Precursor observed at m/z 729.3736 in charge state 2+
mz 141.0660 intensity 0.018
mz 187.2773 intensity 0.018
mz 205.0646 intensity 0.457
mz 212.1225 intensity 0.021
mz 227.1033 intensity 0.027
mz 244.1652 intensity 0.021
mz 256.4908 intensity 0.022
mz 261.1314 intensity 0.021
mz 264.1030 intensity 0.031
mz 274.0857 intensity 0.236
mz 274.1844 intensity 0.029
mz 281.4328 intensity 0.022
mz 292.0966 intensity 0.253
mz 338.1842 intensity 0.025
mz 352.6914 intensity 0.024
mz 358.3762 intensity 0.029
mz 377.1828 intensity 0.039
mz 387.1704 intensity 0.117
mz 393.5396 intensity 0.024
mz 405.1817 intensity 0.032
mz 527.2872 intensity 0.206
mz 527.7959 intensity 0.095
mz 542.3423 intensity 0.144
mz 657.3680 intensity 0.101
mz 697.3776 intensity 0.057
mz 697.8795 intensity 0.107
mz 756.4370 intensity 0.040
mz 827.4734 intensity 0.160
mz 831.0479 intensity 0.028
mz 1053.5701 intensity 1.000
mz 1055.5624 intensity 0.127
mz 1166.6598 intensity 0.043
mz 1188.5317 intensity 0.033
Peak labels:
- y2 +PK, 244.1652
- y5 +AAR, 542.3423
- y6 +D, 657.3680
- y7 +V, 756.4370
- y8 +A, 827.4734
- y10 +PE, 1053.5701
- y10^2+, 527.2872
- y11 +L, 1166.6598
- b2 +M[Oxidation]G, 205.0646
- b3 +S, 292.0966
- b4 +L, 405.1817
- b2-64, 141.0660
- b3-18, 274.0857
- b4-18, 387.1704
- a3, 264.1030
- a4, 377.1828
- precursor-64^2+, 697.3776
- PE internal, 227.1033
Leading candidate: M[Oxidation]GSLPEAVDAARPK
Match probability: 0.99
Chemical formula: C61H104N18O21S; Calculated monoisotopic mass: 1456.7344 Da; Mass error: -1.2 ppm; Backbone bonds with an ion: 8 of 13; Protein match: Forkhead box protein N2 (FOXN2, P32314); Species: Homo sapiens; Precursor neutral mass: 1456.733 Da; Order not fixed by the main ion series: M1-G2, P5-E6, A10-R12, P13-K14

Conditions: The origin of the sample is Homo sapiens. enzyme=trypsin. The experiment used HCD for fragmentation.